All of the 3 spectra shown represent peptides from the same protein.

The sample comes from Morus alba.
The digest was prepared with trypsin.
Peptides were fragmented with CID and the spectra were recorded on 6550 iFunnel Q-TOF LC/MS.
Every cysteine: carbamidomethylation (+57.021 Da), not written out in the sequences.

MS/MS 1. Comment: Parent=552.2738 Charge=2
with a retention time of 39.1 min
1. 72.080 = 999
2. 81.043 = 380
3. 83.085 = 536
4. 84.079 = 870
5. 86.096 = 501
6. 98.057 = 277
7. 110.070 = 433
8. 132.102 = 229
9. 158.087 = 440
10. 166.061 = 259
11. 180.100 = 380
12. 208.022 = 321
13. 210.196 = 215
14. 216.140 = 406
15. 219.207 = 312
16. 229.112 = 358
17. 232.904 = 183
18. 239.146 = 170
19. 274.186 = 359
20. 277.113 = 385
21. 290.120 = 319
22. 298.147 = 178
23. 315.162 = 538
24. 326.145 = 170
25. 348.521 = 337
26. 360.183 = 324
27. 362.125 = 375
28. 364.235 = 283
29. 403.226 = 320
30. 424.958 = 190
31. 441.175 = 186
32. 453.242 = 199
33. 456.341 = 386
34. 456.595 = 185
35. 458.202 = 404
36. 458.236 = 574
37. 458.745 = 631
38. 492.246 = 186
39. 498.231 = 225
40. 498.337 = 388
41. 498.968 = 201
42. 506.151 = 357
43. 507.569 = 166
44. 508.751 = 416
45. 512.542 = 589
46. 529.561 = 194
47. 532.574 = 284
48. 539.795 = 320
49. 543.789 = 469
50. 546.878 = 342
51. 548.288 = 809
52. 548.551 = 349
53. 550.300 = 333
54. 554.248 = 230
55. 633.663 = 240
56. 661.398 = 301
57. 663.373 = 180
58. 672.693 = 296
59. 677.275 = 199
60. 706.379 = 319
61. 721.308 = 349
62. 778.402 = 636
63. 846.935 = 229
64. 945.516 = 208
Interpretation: STHDLFEVR
Match confidence: 90%
Fragment ions: 72.08 imm(V), 86.10 imm(L/I), 110.07 imm(H), 274.19 y2, 298.15 a3, 326.15 b3, 403.23 y3, 441.18 b4, 458.24 y7(2+), 550.30 y4, 554.25 b5, 663.37 y5, 778.40 y6

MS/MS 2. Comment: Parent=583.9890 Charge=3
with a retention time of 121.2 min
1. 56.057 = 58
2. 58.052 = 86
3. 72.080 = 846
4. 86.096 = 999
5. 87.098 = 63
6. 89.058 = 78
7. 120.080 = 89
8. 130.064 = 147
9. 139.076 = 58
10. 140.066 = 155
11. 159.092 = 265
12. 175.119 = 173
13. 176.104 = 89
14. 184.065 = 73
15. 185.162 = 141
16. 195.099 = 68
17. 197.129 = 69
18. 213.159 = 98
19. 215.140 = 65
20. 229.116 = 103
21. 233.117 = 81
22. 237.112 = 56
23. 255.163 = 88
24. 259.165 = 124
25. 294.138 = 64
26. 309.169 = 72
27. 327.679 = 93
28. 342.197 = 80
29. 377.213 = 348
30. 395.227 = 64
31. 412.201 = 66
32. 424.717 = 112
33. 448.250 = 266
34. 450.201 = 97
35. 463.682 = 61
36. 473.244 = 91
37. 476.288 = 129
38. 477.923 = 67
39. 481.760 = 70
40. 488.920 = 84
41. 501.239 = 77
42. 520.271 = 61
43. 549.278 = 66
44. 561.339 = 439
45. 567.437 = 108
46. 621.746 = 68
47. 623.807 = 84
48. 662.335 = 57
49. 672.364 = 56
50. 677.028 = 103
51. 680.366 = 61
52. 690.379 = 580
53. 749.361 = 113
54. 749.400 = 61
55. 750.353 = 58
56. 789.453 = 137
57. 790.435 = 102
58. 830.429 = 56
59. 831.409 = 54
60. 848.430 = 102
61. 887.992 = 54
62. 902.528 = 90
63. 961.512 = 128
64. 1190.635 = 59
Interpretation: FTSNLWVLVEIATTR
Match confidence: 99%
Fragment ions: 72.08 imm(V), 86.10 imm(L/I), 87.10 imm(L/I) isotope, 120.08 imm(F), 159.09 imm(W), 175.12 y1, 213.16 internal VL, 229.12 internal VE, 377.21 y3, 395.23 y7(2+), 448.25 y4, 450.20 b4, 561.34 y5, 672.36 y6-H2O, 690.38 y6, 749.36 b6, 789.45 y7, 830.43 b7-H2O, 831.41 b7-NH3, 848.43 b7, 902.53 y8, 961.51 b8

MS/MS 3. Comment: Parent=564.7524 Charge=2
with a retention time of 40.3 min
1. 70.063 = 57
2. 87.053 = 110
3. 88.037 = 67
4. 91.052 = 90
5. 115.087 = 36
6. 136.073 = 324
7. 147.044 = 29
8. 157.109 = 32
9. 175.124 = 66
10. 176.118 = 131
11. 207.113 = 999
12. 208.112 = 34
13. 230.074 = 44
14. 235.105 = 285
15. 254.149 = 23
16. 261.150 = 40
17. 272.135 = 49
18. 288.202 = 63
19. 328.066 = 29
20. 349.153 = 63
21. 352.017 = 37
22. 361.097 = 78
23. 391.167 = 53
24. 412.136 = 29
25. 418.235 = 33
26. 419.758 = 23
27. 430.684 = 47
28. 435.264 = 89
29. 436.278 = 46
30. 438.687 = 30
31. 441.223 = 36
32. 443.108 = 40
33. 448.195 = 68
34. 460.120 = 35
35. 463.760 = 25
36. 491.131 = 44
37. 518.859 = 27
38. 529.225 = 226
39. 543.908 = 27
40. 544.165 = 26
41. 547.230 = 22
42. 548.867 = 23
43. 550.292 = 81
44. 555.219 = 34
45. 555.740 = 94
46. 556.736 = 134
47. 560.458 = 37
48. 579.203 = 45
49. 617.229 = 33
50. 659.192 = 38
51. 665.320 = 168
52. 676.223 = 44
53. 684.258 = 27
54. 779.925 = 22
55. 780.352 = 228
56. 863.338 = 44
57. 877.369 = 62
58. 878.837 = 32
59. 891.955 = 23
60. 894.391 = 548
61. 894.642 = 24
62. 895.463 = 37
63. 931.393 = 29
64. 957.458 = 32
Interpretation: AYNDDDFIR
Match confidence: 99%
Fragment ions: 136.07 imm(Y), 157.11 y1-H2O, 207.11 a2, 230.07 internal ND, 235.11 b2, 288.20 y2, 349.15 b3, 418.24 y3-NH3, 435.26 y3, 438.69 y7-H2O(2+), 529.23 y8(2+), 550.29 y4, 555.74 prec-H2O(2+), 579.20 b5, 665.32 y5, 676.22 b6-H2O, 780.35 y6, 877.37 y7-NH3, 894.39 y7

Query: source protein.
Annexin (L484_022108, W9QYY2, Morus notabilis).

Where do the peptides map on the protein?
FTSNLWVLVEIATTR (99-113), STHDLFEVR (114-122), AYNDDDFIR (183-191).

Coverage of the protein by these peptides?
covered=33; length=316 residues; coverage=10%